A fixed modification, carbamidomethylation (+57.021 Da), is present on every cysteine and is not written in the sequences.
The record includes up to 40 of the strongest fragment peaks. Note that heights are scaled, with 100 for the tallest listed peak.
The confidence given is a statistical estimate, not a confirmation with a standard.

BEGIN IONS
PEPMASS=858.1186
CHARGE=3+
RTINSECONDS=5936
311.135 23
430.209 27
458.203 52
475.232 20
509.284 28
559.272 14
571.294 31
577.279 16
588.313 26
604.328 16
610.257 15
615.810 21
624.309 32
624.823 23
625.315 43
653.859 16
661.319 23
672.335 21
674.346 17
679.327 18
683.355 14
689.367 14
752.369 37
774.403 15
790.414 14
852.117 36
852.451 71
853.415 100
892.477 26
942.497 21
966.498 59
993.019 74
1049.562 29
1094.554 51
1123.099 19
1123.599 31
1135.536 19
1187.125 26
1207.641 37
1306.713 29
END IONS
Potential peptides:
#1 QAGAFITTFESIVLQLTQDAGHPK (50%)
#2 QAGAFLTTFESIVLQLTQDAGHPK (50%)
These differ only by I and L, which have the same mass.
Observed mass: 2571.334 Da
Assigned peaks for the leading candidate:
b4-NH3	311.135
b5-NH3	458.203
b5	475.232
y5	509.284
b6-NH3	571.294
b6	588.313
y11++	604.328
y6	624.309
y12++	653.859
b7-NH3	672.335
b7	689.367
y7	752.369
b8	790.414
parent-H2O+++	852.117
parent-NH3+++	852.451
y8	853.415
y17++	942.497
y9	966.498
y18++	993.019
y19++	1049.562
y10	1094.554
y20++	1123.099
y20++ isotope	1123.599
b11-H2O	1135.536
y22++	1187.125
y11	1207.641
y12	1306.713

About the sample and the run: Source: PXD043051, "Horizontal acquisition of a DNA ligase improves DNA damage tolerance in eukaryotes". The specimen is from Adineta vaga. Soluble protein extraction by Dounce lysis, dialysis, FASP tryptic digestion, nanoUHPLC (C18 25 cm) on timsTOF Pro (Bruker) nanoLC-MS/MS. Recorded for this sample: material: whole animal soluble protein extract. Protease: trypsin. Instrument used: timsTOF Pro.